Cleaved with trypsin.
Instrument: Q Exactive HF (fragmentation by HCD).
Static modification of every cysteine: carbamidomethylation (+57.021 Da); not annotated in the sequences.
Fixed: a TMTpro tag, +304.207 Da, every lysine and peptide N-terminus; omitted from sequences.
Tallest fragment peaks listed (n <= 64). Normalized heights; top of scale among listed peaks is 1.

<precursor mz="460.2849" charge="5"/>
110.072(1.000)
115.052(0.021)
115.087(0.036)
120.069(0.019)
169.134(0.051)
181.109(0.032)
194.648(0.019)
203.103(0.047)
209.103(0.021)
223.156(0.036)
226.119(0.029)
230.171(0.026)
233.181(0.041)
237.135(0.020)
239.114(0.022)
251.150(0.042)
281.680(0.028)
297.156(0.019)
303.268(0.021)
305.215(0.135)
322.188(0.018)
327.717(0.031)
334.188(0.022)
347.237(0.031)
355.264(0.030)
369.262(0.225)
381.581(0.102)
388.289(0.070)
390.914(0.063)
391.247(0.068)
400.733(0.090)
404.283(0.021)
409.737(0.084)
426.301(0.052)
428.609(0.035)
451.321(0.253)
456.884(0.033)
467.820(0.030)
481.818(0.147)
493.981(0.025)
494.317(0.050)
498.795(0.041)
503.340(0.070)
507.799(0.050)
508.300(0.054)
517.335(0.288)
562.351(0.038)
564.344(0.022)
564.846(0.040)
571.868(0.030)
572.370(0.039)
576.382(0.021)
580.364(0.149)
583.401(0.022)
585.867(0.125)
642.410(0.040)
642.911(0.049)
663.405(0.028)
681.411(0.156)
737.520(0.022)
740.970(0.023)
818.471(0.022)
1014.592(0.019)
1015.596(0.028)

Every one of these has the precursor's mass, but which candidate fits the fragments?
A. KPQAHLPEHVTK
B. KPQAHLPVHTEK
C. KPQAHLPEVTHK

Pick B, KPQAHLPVHTEK. b and y ions matched in the spectrum: 12 for A, 17 for B and 12 for C.

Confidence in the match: confident, 99%
Matched peaks: y1 +K at 451.321; y2 +E at 580.364; y3 +T at 681.411; y4 +H at 818.471; y4(2+) at 409.737; y6 +PV at 1014.592; y6(2+) at 507.799; y7(2+) +L at 564.344; b1 +K at 737.520; b1(2+) at 369.262; b3(2+) +PQ at 481.818; b4(2+) +A at 517.335; b5(2+) +H at 585.867; b5(3+) at 390.914; b6(2+) +L at 642.410; b6(3+) at 428.609; b8(3+) +PV at 493.981; y2-H2O at 562.351; y2-H2O(2+) at 281.680; y3-H2O at 663.405; y4-H2O(2+) at 400.733; y6-H2O(2+) at 498.795; parent-NH3(5+) at 456.884; int AH-CO at 181.109; int AH at 209.103; int HL-CO at 223.156; int PQ at 226.119; int VH at 237.135; int HT at 239.114; int HL at 251.150; int PQA at 297.156; int AHL at 322.188; int PVH at 334.188; imm H at 110.072; whole tag at 305.215; b5(3+) 13C at 391.247; y6(2+) 13C at 508.300; b6(2+) 13C at 642.911